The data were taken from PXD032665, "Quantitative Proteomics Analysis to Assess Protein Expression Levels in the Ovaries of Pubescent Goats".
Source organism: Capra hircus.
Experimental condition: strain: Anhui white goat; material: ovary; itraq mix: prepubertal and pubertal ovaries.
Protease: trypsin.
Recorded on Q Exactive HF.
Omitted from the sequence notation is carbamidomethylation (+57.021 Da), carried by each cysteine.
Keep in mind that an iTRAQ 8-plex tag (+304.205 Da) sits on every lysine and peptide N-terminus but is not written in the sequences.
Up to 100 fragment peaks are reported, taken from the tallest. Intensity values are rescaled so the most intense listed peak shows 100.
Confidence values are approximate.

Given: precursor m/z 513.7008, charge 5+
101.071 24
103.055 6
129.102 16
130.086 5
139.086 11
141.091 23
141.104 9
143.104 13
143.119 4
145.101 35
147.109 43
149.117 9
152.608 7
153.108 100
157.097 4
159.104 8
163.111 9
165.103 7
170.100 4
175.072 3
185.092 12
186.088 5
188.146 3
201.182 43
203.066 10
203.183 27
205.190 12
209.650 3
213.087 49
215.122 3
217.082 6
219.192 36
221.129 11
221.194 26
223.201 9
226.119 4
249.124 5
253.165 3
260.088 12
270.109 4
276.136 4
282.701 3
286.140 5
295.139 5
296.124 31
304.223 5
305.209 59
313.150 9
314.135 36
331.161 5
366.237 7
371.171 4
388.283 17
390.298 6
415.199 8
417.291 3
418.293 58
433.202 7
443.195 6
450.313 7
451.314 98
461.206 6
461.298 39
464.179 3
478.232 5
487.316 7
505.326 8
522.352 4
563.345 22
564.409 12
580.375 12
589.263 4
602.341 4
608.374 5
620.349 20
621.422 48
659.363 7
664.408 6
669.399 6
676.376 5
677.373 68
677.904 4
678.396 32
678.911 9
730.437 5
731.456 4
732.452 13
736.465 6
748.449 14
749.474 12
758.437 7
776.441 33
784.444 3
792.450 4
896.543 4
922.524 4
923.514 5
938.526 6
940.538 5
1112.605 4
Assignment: LSDGVFKPDTFQGLK
Posterior probability: 99%
Formula: C97[13C]21H190N27[15N]3O32
Monoisotopic mass: 2563.4778 Da
Precursor mass error: -4.0 ppm
Explained intensity: 43%
Bonds covered: 14 of 14
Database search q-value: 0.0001
Organism: Capra hircus
Observed mass: 2563.468 Da
Assigned peaks: y1 at 451.314, y2^2 at 282.701, y3 at 621.422, y4 at 749.474, y5 at 896.543, y7 at 1112.605, b1 at 418.293, b2 at 505.326, b3 at 620.349, b4 at 677.373, b5 at 776.441, b6 at 923.514, b7^2 at 678.396, b9^2 at 784.444, y4-NH3 at 732.452, b2-H2O at 487.316, b3-H2O at 602.341, b4-H2O at 659.363, b5-H2O at 758.437, b7-H2O^2 at 669.399, a1 at 390.298, a5 at 748.449, SDG internal at 260.088, PDT-H2O internal at 296.124, PDT internal at 314.135, GVFK internal at 736.465, FKPD internal at 792.450, immonium Q at 101.071, tag ion at 305.209